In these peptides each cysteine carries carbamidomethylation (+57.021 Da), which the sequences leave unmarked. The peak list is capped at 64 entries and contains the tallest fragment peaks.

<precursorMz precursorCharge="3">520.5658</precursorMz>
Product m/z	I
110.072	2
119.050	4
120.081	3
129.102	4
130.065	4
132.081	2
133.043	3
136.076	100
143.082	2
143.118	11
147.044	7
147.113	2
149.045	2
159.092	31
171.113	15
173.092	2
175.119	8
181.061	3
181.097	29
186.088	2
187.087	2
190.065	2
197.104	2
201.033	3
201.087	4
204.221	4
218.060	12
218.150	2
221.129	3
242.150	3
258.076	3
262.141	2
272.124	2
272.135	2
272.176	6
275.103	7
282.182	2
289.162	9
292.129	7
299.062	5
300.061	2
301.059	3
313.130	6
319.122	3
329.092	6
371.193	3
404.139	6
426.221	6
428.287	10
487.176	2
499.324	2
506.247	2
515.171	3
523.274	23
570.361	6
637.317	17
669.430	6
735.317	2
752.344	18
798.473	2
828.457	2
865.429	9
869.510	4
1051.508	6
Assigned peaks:
y1 +R: 175.119
y2 +N: 289.162
y3 +H: 426.221
y4 +P: 523.274
y4(2+): 262.141
y5 +N: 637.317
y6 +D: 752.344
y7 +I: 865.429
y8 +W: 1051.508
b2 +YQ: 292.129
y2-NH3: 272.135
y4-NH3: 506.247
y6-NH3: 735.317
b2-NH3: 275.103
internal-QG: 186.088
internal-GC-CO: 190.065
internal-GC: 218.060
internal-GCW: 404.139
H immonium: 110.072
C(cam) immonium: 133.043
Y immonium: 136.076
W immonium: 159.092
Top hit: YQGCWIDNPHNR
Certainty: 99%
Chemical formula: C67H94N22O20S
Monoisotopic mass: 1558.6735 Da
Explained intensity: 59%
Bond coverage: 9 of 11
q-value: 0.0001
Neutral mass: 1558.676 Da
Order taken from the database: Y1-Q2, G3-C4
Likely also present: VAAEVAAPLAK, charge 2, m/z 520.31; its peaks: y1 147.113, b2 171.113, y2 218.150, b3 242.150, b4 371.193, y4 428.287, y5 499.324, y6 570.361, y7 669.430, y8 798.473, y9 869.510

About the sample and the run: Cleaved with trypsin. For these measurements the instrument was Q Exactive.